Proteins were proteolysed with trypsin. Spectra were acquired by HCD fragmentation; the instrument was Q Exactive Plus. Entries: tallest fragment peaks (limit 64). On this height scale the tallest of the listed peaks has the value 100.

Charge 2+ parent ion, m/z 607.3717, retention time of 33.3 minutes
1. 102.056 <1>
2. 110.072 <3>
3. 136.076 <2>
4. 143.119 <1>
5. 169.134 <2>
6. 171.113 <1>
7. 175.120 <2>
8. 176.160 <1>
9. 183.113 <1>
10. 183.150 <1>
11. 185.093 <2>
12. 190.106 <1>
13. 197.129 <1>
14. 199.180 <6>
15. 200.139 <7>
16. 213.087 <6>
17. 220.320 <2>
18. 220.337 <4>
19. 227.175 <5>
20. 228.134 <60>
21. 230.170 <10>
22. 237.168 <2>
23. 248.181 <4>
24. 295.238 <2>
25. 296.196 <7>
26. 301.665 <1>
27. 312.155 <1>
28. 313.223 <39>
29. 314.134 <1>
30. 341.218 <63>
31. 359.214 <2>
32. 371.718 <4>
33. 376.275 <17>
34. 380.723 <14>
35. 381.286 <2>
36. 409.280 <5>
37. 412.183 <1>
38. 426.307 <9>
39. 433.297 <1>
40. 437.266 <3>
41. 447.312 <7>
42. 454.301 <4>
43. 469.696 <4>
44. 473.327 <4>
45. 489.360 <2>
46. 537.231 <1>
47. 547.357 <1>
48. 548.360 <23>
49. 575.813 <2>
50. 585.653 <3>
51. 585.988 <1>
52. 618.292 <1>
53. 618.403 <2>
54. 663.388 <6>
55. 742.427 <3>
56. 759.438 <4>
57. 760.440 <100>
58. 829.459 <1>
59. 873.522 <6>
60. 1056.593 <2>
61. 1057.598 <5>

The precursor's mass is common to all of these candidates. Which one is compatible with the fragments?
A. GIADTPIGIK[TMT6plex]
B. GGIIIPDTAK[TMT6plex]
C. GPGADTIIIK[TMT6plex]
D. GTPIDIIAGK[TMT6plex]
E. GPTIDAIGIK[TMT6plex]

B = GGIIIPDTAK[TMT6plex].

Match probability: 99%
Assigned peaks:
- int GI-CO, 143.119
- int GI, 171.113
- int PD-CO, 185.093
- int II-CO, 199.180
- a3, 200.139
- int PD, 213.087
- int II, 227.175
- b3, 228.134
- cleaved tag, 230.170
- a4, 313.223
- int PDT, 314.134
- b4, 341.218
- y5-H2O²⁺, 371.718
- y1, 376.275
- y5²⁺, 380.723
- a5, 426.307
- y6²⁺, 437.266
- y2, 447.312
- b5, 454.301
- y3, 548.360
- y4, 663.388
- y5-H2O, 742.427
- y5, 760.440
- y6, 873.522